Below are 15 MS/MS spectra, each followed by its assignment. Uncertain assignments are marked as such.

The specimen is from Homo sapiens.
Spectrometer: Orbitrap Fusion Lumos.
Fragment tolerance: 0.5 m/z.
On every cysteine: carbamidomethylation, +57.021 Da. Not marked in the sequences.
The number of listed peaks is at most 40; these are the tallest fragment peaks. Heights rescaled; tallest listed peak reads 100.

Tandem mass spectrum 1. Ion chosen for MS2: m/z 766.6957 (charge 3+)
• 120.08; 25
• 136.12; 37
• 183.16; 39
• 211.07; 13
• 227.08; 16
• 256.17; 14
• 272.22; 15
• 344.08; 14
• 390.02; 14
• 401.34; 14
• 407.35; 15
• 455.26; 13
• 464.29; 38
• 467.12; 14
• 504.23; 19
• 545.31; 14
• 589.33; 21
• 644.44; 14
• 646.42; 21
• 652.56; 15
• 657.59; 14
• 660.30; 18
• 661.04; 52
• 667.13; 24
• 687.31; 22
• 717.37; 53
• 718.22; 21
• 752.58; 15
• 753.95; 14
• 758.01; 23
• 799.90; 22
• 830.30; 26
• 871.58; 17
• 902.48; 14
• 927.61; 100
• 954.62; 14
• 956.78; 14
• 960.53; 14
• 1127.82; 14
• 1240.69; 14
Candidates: no confident match

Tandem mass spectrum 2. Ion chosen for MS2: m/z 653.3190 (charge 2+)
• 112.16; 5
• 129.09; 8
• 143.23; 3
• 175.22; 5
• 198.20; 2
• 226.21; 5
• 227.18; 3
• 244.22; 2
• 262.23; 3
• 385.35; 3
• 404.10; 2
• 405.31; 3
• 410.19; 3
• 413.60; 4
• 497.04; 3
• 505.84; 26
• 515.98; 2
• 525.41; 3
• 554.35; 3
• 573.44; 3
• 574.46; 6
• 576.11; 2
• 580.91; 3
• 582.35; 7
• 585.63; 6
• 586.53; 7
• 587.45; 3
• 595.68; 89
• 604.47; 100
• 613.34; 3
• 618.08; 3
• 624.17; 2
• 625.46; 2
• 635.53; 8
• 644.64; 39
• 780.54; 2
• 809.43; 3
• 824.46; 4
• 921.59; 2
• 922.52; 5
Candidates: none found

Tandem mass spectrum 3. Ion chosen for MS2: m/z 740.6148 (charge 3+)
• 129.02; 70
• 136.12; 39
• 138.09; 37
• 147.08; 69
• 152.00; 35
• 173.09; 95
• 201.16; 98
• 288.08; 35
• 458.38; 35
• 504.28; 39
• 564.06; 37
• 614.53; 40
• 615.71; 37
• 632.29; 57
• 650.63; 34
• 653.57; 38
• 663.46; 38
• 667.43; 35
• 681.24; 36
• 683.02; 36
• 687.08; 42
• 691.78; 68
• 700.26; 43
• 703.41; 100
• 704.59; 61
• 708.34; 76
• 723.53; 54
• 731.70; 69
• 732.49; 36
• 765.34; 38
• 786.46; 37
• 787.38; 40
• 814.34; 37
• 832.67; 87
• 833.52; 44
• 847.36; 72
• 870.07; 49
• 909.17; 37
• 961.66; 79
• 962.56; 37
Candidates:
  AESSDS(+79.97)GAESEEEEAQEEVK - uncertain
  AESS(+79.97)DSGAESEEEEAQEEVK - outside chance
  AESSDSGAES(+79.97)EEEEAQEEVK - outside chance
  AES(+79.97)SDSGAESEEEEAQEEVK - outside chance
Organism: Homo sapiens
Annotation under the best match: 147.08 = y1, 504.28 = y4, 632.29 = y5, 703.41 = y6, 832.67 = y7, 201.16 = b2, 288.08 = b3, 173.09 = a2, 961.66 = y8 or y18-98^2, 708.34 = precursor-98^3, 833.52 = y7 13C

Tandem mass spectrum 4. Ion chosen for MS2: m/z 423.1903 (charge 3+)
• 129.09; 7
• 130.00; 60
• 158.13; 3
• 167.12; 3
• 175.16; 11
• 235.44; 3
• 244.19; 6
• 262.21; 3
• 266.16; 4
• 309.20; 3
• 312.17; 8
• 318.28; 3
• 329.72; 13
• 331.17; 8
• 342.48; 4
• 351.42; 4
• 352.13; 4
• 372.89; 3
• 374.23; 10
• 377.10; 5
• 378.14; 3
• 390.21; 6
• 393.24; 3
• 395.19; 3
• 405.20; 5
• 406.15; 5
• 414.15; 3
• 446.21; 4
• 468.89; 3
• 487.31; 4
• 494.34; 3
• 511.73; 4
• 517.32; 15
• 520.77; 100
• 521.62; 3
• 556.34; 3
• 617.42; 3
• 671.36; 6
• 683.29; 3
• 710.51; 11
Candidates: unknown

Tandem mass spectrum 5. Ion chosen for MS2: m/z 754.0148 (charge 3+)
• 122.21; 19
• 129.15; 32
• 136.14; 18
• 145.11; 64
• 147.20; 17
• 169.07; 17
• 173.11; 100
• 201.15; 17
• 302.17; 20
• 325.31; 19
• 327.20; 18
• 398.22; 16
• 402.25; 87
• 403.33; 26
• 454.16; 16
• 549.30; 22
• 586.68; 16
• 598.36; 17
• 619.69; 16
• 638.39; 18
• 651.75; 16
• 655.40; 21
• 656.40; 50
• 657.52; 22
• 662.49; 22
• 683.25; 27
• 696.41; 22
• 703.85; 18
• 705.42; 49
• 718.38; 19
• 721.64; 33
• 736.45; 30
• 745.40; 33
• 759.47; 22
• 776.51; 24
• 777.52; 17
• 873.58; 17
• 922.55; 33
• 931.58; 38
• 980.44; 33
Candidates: no peptide assigned

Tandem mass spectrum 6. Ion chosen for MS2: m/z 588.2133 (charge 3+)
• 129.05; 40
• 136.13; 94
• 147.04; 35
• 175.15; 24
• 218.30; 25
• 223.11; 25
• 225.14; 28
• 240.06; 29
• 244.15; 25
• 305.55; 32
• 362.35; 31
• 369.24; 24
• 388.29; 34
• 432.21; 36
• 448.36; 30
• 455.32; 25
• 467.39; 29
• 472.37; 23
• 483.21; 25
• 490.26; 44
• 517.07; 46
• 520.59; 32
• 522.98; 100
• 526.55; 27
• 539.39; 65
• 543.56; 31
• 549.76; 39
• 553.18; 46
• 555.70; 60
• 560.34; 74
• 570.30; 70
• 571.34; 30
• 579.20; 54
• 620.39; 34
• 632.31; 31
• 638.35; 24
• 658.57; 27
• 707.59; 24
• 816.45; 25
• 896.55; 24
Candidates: unassigned

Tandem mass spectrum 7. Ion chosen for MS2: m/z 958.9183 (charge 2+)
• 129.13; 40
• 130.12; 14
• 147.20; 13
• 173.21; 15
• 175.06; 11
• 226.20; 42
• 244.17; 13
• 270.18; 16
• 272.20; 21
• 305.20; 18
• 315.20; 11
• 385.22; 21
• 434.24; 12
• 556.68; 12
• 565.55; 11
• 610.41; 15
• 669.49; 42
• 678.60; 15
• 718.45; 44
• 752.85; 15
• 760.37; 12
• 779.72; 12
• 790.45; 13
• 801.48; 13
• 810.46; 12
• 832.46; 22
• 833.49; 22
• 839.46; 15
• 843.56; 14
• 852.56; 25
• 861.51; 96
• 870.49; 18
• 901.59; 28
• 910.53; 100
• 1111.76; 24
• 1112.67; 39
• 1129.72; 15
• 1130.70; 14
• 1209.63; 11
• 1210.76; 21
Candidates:
  S(+79.97)LSDPKPLS(+79.97)PTAEESAK - favoured
  SLS(+79.97)DPKPLS(+79.97)PTAEESAK - outside chance
Organism: Homo sapiens
Annotation under the best match: 147.20 = y1, 305.20 = y3, 434.24 = y4, 832.46 = y8, 1112.67 = y10, 1209.63 = y11, 669.49 = y12^2, 129.13 = y1-18, 1111.76 = y11-98, 270.18 = b3-98, 385.22 = b4-98, 610.41 = b6-98, 801.48 = b15-98^2, 556.68 = y10^2 or y11-98^2, 901.59 = y9-98 or b8-17

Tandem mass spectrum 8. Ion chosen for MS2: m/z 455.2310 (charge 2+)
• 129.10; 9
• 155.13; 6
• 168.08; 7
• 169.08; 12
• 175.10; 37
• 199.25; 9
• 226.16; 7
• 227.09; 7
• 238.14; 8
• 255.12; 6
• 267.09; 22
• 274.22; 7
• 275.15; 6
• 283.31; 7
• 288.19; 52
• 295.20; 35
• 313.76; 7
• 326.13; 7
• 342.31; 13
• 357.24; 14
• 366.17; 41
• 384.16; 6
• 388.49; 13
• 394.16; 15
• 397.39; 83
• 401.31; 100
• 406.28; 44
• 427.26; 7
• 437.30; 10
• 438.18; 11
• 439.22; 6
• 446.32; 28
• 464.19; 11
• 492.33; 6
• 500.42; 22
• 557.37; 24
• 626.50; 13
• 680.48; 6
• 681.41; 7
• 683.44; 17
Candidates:
  QGS(+79.97)GVILR - secure
Organism: Homo sapiens | Residues whose order the peaks leave open: Q1-S3
Annotation: 175.10 = y1, 288.19 = y2, 401.31 = y3, 500.42 = y4, 557.37 = y5, 384.16 = y3-17, 626.50 = y6-98, 313.76 = y6-98^2, 683.44 = y7-98, 342.31 = y7-98^2, 168.08 = b2-18, 169.08 = b2-17, 255.12 = b3-98, 406.28 = precursor-98^2, 446.32 = precursor-18^2

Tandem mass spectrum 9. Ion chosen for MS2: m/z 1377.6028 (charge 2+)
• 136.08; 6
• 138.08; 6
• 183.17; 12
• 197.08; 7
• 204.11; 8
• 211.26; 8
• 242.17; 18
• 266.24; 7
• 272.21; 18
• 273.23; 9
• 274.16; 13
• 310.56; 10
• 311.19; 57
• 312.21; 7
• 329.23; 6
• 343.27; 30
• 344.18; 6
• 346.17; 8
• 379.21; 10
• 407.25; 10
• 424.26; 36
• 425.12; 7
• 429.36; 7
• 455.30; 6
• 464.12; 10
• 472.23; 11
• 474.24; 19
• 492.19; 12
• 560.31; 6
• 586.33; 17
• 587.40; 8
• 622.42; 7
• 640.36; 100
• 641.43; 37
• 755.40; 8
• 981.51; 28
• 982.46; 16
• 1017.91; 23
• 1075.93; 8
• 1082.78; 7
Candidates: unknown

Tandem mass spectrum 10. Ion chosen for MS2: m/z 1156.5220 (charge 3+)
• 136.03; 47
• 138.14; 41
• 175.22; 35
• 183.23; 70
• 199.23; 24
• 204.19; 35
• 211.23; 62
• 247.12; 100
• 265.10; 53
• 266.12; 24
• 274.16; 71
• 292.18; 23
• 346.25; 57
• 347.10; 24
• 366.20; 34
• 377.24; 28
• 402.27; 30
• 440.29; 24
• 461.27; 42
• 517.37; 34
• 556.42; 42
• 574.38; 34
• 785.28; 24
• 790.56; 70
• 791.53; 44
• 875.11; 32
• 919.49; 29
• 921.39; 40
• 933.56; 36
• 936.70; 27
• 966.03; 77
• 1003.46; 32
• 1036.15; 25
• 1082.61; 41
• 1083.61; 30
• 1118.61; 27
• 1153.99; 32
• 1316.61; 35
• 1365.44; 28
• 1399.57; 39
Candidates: unassigned

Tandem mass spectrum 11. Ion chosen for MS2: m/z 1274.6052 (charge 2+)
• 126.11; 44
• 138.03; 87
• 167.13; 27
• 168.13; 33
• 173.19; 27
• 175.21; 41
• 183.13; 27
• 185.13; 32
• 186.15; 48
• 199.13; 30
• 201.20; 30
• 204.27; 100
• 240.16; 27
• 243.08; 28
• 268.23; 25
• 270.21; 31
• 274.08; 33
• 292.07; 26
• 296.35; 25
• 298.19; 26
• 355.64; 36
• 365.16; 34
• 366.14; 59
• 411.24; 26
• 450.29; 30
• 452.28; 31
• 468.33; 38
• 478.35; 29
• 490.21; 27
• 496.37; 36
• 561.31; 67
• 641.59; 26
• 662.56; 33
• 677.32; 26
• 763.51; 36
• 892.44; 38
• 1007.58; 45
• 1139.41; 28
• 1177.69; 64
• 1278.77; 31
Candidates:
  LSIS(+79.97)LPSYESLTGLDETTPTSTR - uncertain
  LSISLPSYES(+79.97)LTGLDETTPTSTR - outside chance
  LSISLPS(+79.97)YESLTGLDETTPTSTR - outside chance
  LS(+79.97)ISLPSYESLTGLDETTPTSTR - outside chance
Organism: Homo sapiens
Annotation under the best match: 175.21 = y1, 561.31 = y5, 662.56 = y6, 763.51 = y7, 892.44 = y8, 1007.58 = y9, 1177.69 = y11, 1278.77 = y12, 201.20 = b2, 183.13 = b2-18, 296.35 = b3-18, 496.37 = b5-98, 173.19 = a2

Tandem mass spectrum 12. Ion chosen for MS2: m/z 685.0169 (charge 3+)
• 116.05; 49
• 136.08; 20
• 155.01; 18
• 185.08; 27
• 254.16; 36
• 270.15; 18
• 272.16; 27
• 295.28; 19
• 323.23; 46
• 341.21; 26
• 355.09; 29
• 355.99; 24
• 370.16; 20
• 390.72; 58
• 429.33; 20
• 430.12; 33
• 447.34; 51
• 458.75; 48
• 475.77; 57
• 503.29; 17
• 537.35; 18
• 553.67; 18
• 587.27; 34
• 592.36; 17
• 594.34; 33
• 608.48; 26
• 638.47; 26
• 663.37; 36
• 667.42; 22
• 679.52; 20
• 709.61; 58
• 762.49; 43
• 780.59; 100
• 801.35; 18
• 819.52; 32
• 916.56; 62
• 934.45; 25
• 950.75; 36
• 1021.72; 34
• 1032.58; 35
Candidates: no peptide assigned

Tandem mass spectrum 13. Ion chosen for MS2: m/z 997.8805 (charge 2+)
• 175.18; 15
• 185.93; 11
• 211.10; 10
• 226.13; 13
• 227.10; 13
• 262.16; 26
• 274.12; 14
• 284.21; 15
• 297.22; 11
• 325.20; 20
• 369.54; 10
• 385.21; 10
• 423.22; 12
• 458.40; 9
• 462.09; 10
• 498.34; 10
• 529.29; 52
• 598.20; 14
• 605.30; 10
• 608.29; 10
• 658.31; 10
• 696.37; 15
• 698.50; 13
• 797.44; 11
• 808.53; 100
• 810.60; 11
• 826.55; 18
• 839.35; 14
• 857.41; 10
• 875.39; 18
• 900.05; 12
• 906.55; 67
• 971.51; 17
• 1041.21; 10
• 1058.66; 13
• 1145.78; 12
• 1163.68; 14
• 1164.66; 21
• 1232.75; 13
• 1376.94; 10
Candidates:
  SS(+79.97)S(+79.97)VGSSSSYPIS(+79.97)PAVSR - outside chance
  S(+79.97)S(+79.97)SVGSSSSYPIS(+79.97)PAVSR - outside chance
  S(+79.97)SS(+79.97)VGSSSSYPIS(+79.97)PAVSR - outside chance
  SS(+79.97)SVGS(+79.97)SSSYPIS(+79.97)PAVSR - outside chance
Annotation under the best match: 175.18 = y1, 262.16 = y2, 529.29 = y5, 696.37 = y6, 906.55 = y8, 839.35 = b8, 808.53 = y8-98, 971.51 = y9-98, 1058.66 = y10-98, 1145.78 = y11-98, 1232.75 = y12-98, 423.22 = b4-98

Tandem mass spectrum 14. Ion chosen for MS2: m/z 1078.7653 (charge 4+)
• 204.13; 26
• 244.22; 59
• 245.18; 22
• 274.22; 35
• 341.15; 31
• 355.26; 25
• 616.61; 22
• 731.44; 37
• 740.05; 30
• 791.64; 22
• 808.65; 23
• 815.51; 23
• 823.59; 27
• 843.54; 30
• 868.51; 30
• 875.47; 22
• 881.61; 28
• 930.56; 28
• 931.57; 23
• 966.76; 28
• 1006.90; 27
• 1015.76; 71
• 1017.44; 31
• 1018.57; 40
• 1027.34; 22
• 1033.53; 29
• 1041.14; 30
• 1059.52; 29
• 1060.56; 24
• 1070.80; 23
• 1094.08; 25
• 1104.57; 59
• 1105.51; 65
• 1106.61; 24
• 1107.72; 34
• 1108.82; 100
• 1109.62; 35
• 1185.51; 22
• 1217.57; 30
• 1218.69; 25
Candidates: no reliable match

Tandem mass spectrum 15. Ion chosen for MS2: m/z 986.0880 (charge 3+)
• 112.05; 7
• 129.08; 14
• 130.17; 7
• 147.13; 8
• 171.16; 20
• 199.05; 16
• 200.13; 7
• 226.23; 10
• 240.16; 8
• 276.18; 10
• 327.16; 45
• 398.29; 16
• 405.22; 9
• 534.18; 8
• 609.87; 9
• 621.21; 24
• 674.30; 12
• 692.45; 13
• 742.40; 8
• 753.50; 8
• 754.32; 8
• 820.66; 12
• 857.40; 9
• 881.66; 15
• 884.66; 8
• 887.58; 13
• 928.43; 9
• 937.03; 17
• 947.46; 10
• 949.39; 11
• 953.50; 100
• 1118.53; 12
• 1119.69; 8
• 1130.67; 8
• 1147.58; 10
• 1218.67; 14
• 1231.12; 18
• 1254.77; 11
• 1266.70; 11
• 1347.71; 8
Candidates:
  VVQAPKEEEEDEQEAS(+79.97)EEKASEEEK - secure
Organism: Homo sapiens | Residues whose order the peaks leave open: P5-E8, E9-D11, E12-E17, E18-A20
Annotation: 147.13 = y1, 276.18 = y2, 405.22 = y3, 534.18 = y4, 621.21 = y5, 949.39 = y8, 199.05 = b2, 327.16 = b3, 398.29 = b4, 881.66 = b8, 1254.77 = b11, 129.08 = y1-18, 1147.58 = y10-98, 1218.67 = y11-98, 609.87 = y11-98^2, 1347.71 = y12-98, 1118.53 = y19-98^2, 1231.12 = y21-98^2, 1266.70 = y22-98^2, 171.16 = a2, 674.30 = y6-18 or y12-98^2, 692.45 = y6 or b12^2, 820.66 = y7 or b14^2, 953.50 = precursor-98^3